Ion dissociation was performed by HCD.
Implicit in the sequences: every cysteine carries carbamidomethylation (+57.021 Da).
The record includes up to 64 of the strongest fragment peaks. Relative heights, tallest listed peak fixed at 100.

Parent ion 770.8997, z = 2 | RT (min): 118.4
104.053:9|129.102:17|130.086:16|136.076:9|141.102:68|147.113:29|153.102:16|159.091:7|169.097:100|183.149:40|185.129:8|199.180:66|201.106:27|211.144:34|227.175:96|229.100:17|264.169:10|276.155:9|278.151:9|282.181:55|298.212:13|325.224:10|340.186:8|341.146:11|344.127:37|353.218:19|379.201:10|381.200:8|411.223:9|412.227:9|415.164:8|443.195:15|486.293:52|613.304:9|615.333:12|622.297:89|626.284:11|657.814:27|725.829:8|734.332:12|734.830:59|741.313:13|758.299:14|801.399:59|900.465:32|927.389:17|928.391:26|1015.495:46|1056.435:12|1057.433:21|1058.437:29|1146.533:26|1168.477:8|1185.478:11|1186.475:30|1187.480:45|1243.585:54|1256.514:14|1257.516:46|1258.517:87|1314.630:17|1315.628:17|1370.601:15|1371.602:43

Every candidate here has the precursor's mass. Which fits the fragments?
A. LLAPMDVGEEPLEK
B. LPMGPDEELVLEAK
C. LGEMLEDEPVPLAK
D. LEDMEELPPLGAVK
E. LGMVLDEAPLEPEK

Which one? A, LLAPMDVGEEPLEK. Matched b and y fragment ions: 14 for A, 2 for B, 1 for C, 1 for D and 3 for E.

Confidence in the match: 0.99
Explained peaks: 147.11 -> y1 | 276.16 -> y2 | 486.29 -> y4 | 615.33 -> y5 | 801.40 -> y7 | 900.47 -> y8 | 1015.50 -> y9 | 1146.53 -> y10 | 1243.59 -> y11 | 622.30 -> y11++ | 1314.63 -> y12 | 657.81 -> y12++ | 227.18 -> b2 | 298.21 -> b3 | 129.10 -> y1-H2O | 130.09 -> y1-NH3 | 199.18 -> a2 | 282.18 -> int(LAP) | 340.19 -> int(EPL) | 344.13 -> int(PMD) | 415.16 -> int(APMD) | 443.20 -> int(PMDV) | 104.05 -> imm. M | 1315.63 -> y12 iso1